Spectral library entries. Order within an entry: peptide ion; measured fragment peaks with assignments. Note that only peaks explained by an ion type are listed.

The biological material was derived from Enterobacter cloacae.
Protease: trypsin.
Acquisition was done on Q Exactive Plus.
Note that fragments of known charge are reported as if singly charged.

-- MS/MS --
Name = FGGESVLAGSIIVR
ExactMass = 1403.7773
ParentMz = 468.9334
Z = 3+
       m/z  intensité attribution
   120.081        579      Imm-F
   129.066         53    int(AG)
   157.134         91 int(LA-CO)
   158.093         31     y1-NH3
   173.129         79 int(SI-CO)
   175.119        336         y1
   185.129         59    int(LA)
   187.072         62    int(GE)
   201.124         62    int(SI)
   205.097         53         b2
   244.093         59   int(GGE)
   257.160         37     y2-NH3
   262.120         54         b3
   274.190         34         y2
   313.704         32   y6-H2O²⁺
   387.272        428         y3
   391.163         94         b4
   478.195         73         b5
   500.355        159         y4
   549.267         36         a6
   559.245         69     b6-H2O
   577.261         82         b6
   587.390        191         y5
   644.411        999         y6
   690.338         54         b7
   697.430         87     y7-H2O
   715.447        876         y7
   828.536         63         y8
Estimated confidence: 0.99

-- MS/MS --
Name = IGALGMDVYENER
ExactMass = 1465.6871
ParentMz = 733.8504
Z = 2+
       m/z  intensité attribution
   102.056         20      Imm-E
   104.054         33      Imm-M
   136.076         67      Imm-Y
   143.118         41         a2
   157.134         58 int(AL-CO)
   171.113        317         b2
   175.120        106         y1
   185.129         32    int(AL)
   242.151        465         b3
   299.172         86  int(GALG)
   304.096         15   int(GMD)
   304.162         18         y2
   327.240        112         a4
   355.235         20         b4
   417.180         22  int(LGMD)
   418.206         58         y3
   547.248         68         y4
   710.313        297         y5
   809.381        243         y6
   924.407        392         y7
  1055.448        225         y8
  1112.470        999         y9
  1225.554        152        y10
  1296.585         26        y11
  1353.614        118        y12
Estimated confidence: 0.99

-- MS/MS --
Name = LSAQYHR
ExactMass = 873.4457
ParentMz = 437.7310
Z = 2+
       m/z  intensité attribution
    84.045         25  Imm-Q-NH3
    86.097        999    Imm-L/I
   101.072         87      Imm-Q
   110.072         96      Imm-H
   112.088         29  Imm-R-NH3
   131.082         55 int(SA-CO)
   136.076         27      Imm-Y
   141.066         15 int(SA-H2O)
   158.093         33     y1-NH3
   159.077         50    int(SA)
   173.129        207         a2
   175.119        408         y1
   183.113        102     b2-H2O
   200.104         33    int(AQ)
   201.124        127         b2
   254.151         30     b3-H2O
   293.642         67   y4-NH3²⁺
   295.152         20     y2-NH3
   312.179        106         y2
   372.678         25   y6-NH3²⁺
   458.219         16     y3-NH3
   475.243        269         y3
   586.275         68     y4-NH3
   603.301        282         y4
   657.312         28     y5-NH3
   674.338        559         y5
   743.362         22     y6-H2O
   744.349         52     y6-NH3
   761.370        788         y6
Estimated confidence: 0.99